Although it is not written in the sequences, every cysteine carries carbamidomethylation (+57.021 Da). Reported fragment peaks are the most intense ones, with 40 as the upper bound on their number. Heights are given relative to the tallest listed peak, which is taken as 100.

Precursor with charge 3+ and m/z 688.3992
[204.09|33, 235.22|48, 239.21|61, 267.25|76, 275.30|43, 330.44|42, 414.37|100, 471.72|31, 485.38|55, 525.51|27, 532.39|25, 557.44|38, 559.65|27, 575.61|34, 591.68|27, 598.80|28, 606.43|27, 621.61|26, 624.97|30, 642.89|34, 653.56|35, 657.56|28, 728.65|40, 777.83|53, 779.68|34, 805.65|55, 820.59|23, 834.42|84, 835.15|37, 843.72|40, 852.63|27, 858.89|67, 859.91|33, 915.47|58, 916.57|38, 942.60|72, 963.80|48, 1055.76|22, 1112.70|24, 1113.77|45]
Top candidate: HPLTGGGMTVGLHDVVLLIK[+6.0201] [confident, 99%]
PTMs: a heavy SILAC label on K20 | Formula: C87[13C]6H157N25O25S | Calculated mass: 2062.1704 Da | Precursor error: +2.6 ppm | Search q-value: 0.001 | Source protein: Squalene epoxidase ERG1 (ERG1, P32476) | Position in protein: 341-360 | Precursor neutral mass: 2062.176 Da
Ion assignments: 235.22: b2, 591.68: y5, 606.43: y11^2+, 642.89: y19^3+, 779.68: y15^2+, 805.65: y7, 852.63: b9, 858.89: y17^2+, 915.47: y18^2+, 942.60: y8, 963.80: y19^2+, 1055.76: y9, 1112.70: y10

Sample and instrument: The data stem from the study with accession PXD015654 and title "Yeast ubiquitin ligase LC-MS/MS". This sample is of Saccharomyces cerevisiae origin. Conditions of this sample: material: cells; medium: synthetic complete medium (SILAC light/heavy); time: early logarithmic phase. The protease here was trypsin. For these measurements the instrument was LTQ Orbitrap Velos and fragmentation was done by CID. Expect fragment mass errors of up to 0.5 m/z.